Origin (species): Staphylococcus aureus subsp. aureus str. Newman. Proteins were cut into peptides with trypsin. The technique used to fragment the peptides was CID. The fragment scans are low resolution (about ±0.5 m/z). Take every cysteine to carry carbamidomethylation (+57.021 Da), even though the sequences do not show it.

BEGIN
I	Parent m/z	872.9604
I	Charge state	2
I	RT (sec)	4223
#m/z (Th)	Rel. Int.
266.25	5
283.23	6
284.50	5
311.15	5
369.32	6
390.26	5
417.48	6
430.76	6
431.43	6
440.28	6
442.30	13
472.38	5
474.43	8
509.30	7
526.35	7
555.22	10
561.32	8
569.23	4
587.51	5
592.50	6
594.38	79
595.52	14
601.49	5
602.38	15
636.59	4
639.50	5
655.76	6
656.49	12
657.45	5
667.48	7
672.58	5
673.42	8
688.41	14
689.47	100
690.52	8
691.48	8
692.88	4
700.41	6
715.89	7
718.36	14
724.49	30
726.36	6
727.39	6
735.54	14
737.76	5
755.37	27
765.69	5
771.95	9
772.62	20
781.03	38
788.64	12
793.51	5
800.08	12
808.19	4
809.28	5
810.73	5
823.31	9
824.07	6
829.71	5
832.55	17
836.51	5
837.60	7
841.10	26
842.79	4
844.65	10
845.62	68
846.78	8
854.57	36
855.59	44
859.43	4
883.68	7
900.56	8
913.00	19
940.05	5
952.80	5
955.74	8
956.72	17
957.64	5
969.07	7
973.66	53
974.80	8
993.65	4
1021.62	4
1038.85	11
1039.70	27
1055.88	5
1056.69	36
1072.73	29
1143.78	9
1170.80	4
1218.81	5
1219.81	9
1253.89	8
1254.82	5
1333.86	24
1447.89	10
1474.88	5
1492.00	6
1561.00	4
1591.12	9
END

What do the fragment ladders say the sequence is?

Since the precursor at m/z 872.9604 has charge 2+, its neutral mass is 1743.906 Da.

We read the y series from the C-terminus, starting from water plus a proton (19.018):
y(n) 417.48: +398.46 = an unassigned stretch
y(n) 474.43: +56.95 = G
y(n) 602.38: +127.95 = K/Q
y(n) 689.47: +87.09 = S
y(n) 788.64: +99.17 = V
y(n) 845.62: +56.98 = G
y(n) 973.66: +128.04 = K/Q
y(n) 1072.73: +99.07 = V
y(n) 1219.81: +147.08 = perhaps F, or M(+15.99)
y(n) 1333.86: +114.05 = N
y(n) 1447.89: +114.03 = N
y(n) 1561.00: +113.11 = L/I
From the final y ion to the whole peptide (MH+): 183.91 = a mass that would fit A + L/I, or P + S

b ions in order from the N-terminus, measured from a proton (1.007):
b(n) 526.35: +525.34 = an unassigned stretch
b(n) 673.42: +147.07 = perhaps F, or M(+15.99)
b(n) 772.62: +99.20 = V
b(n) 900.56: +127.94 = K/Q
b(n) 957.64: +57.08 = G
b(n) 1056.69: +99.05 = V
b(n) 1143.78: +87.09 = S
b(n) 1492.00: +348.22 = an unassigned stretch
Going from the last b ion to the whole peptide (MH+ minus water): 234.90 = an unassigned stretch

Across the two ladders, b 1492.00 to the complement of y 417.48: 163.56 = Y

These steps get as far as (183.91 Da)LNN(147.07 Da)V(K/Q)GVS(K/Q)GY(234.90 Da), leaving the gaps open. Each L may be isoleucine.

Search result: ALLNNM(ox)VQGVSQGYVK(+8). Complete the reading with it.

183.91 Da is AL, whose residues add up to 184.121.
147.07 Da is M(ox), whose residues add up to 147.035.
234.90 Da is VK(+8), whose residues add up to 235.178.
The whole peptide comes to 1743.907 Da, against 1743.906 measured.

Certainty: very strong
Matched peaks:
417.48	y3
474.43	y4
602.38	y5
689.47	y6
788.64	y7
845.62	y8
973.66	y9
1072.73	y10
1219.81	y11
1333.86	y12
667.48	y12^2
1447.89	y13
724.49	y13^2
1561.00	y14
781.03	y14^2
837.60	y15^2
526.35	b5
673.42	b6
772.62	b7
900.56	b8
957.64	b9
1056.69	b10
1143.78	b11
1492.00	b14
956.72	y9-NH3
656.49	b6-NH3
755.37	b7-NH3
1039.70	b10-NH3
1474.88	b14-NH3
657.45	b6-NH3 iso1
690.52	y6 iso1
846.78	y8 iso1
974.80	y9 iso1